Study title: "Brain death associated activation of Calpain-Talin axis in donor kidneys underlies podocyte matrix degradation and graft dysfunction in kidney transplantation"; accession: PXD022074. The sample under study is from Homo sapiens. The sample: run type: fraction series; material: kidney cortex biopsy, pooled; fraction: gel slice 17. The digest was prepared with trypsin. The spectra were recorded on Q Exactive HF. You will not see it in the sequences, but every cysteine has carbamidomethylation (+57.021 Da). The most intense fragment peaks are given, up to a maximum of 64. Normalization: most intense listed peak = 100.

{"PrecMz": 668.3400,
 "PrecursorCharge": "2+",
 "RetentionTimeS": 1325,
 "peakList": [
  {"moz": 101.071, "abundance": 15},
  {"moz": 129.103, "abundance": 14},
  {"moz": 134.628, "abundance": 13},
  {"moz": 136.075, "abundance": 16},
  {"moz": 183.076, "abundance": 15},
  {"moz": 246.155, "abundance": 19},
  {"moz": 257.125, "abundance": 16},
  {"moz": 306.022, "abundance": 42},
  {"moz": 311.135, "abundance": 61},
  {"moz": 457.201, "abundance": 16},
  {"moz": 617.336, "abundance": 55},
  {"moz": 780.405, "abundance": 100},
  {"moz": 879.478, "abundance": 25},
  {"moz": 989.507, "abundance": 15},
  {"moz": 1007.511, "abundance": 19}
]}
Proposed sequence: EAQQVYGGKEAR
Confidence in the match: probable
Alternative assignments: none close
Modifications: none; Molecular formula: C56H90N18O20; Theoretical neutral mass: 1334.6579 Da; Mass error: +5.7 ppm; Intensity explained: 84%; Bonds covered: 5 of 11; Organism: Homo sapiens; Order taken from the database: E1-Q3, G7-E10, A11-R12
Assigned peaks:
246.16 y2
617.34 y6
780.41 y7
879.48 y8
1007.51 y9
457.20 b4
989.51 y9-H2O
183.08 b2-H2O
311.14 b3-H2O
257.13 internal-QQ
101.07 immonium Q
136.08 immonium Y